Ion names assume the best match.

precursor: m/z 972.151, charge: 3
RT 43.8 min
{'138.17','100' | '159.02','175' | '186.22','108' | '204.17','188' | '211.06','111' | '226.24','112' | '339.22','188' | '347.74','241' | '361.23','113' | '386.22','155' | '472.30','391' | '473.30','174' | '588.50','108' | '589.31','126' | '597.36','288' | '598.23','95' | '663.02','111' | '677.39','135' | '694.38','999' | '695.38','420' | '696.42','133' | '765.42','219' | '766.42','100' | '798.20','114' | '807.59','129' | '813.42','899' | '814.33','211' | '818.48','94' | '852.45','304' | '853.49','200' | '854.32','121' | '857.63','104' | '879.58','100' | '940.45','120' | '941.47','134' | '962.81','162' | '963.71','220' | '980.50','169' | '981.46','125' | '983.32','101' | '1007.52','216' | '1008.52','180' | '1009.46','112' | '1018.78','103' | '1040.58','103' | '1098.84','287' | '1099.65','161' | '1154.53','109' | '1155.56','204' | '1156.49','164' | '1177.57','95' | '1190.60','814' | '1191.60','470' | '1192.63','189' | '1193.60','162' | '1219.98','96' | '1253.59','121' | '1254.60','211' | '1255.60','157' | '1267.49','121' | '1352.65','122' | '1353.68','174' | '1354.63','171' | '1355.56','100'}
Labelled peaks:
mz,ion
159.02,W immonium
186.22,b2
347.74,y6 2+
386.22,y3
597.36,y5
598.23,y5 iso1
663.02,b12 2+
677.39,y6-NH3
694.38,y6
695.38,y6 iso1
765.42,y7
766.42,y7 iso1
798.20,b15 2+
852.45,y8
853.49,y8 iso1
879.58,b9
980.50,y9
981.46,y9 iso1
1007.52,b10
1190.60,y11
1191.60,y11 iso1
Rank 1: ANGNPKPTVQWMVNGEPLQSAPPNPNR selected as M+1 (confidence 65%); ANGNPKPTVQWMVN[Deamidated]GEPLQSAPPNPNR (confidence 15%)
Protein: Neurofascin (NFASC, O94856)
Organism: Homo sapiens

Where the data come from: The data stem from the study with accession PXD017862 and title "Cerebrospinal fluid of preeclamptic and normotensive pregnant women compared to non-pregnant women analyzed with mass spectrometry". This one is from Homo sapiens. Conditions of this sample: material: cerebrospinal fluid. Proteins were digested with trypsin. Data were collected with HCD fragmentation on Orbitrap Fusion Lumos. The fragment scans are low resolution (about ±0.5 m/z).